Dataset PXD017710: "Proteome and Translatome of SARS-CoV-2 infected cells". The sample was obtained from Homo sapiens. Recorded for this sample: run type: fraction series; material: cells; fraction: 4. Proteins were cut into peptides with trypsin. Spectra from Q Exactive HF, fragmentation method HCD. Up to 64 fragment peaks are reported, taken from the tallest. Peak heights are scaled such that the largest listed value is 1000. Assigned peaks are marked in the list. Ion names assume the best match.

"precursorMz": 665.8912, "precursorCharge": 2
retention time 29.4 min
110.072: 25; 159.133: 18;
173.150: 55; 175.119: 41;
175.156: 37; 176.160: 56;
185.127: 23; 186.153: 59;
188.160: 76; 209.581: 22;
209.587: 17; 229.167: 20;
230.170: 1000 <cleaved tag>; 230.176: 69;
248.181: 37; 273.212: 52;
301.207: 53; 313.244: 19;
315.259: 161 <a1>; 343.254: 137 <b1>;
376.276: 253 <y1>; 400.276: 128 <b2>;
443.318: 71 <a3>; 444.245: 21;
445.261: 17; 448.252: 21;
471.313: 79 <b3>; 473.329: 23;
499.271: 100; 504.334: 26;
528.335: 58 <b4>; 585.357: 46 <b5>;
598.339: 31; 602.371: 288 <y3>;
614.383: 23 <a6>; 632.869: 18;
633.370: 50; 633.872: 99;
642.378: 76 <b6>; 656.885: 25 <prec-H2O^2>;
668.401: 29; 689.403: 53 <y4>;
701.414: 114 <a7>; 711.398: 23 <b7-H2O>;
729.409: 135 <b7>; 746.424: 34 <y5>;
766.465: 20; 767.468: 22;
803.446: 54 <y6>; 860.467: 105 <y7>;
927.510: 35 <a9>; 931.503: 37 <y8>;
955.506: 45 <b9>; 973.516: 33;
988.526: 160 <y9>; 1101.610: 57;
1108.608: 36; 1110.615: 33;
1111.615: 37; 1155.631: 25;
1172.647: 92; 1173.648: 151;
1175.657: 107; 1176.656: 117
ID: (+229.16)-LGAGGGSPEK(+229.16)
Probability correct: 99%
Formula: C52[13C]8H101N13[15N]2O18
Monoisotopic mass: 1329.7658 Da
Backbone bonds with an ion: 8 of 9
Protein: E3 ubiquitin-protein ligase CHIP (STUB1, Q9UNE7)
Protein positions: 13-22
Measured neutral mass: 1329.768 Da
Order not fixed by the main ion series: P8-E9